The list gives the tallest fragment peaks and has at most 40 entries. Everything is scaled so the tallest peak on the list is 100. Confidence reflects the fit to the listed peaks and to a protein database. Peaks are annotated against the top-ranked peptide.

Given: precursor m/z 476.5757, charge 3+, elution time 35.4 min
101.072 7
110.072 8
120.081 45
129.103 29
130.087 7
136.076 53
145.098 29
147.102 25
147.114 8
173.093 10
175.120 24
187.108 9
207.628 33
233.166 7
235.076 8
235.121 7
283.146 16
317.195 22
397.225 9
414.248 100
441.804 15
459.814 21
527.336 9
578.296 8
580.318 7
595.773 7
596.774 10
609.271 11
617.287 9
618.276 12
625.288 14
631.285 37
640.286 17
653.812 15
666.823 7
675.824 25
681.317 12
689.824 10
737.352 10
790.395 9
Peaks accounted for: y1 = 147.114, y7 = 790.395, y1-H2O = 129.103, y1-NH3 = 130.087, a2 = 283.146, F immonium = 120.081, Y immonium = 136.076
First choice: YFLDVDDSKTPK (prob. 60%) or something unlisted (prob. 40%)

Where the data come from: The sample was prepared from Saccharomyces cerevisiae. Enzyme: trypsin. Dissociation method: HCD.